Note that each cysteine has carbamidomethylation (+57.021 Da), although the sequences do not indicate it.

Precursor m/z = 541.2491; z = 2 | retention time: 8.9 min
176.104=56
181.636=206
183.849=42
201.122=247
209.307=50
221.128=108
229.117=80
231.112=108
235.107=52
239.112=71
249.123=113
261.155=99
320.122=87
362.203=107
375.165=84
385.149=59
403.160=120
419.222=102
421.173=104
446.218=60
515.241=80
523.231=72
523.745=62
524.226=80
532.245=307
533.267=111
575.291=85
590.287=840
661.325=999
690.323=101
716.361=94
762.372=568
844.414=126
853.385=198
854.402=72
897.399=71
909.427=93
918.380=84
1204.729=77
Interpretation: GDFTAGNGTGGK
Conf.: 0.99
Modified residues: none | Monoisotopic mass: 1080.4836 Da | Cleavages seen: 7 of 11 | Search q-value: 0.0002 | Source protein: Peptidyl-prolyl cis-trans isomerase (CPR1, P14832) | Location: 63-74 | Protein's organism: Saccharomyces cerevisiae | Precursor neutral mass: 1080.484 Da | Specificity: one end was not made by the enzyme | Stretches of unproven order: G1-F3, G10-K12
Ion assignments:
int. FT-CO	221.128
int. FT-H2O	231.112
int. FT	249.123
y3	261.155
b3	320.122
y4	362.203
b4-H2O	403.160
y5	419.222
b4	421.173
y10-H2O(2+)	446.218
precursor-H2O(2+)	532.245
y6	533.267
y7	590.287
y8	661.325
y9	762.372

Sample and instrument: Sample origin: Saccharomyces cerevisiae. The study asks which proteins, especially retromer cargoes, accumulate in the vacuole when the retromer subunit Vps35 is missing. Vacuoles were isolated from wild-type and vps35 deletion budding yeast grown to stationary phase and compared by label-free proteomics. Sample details: strain: BY4741; material: isolated vacuoles; genotype: wild type; time: stationary phase. Digestion enzyme: trypsin. Acquired on Orbitrap Eclipse with HCD.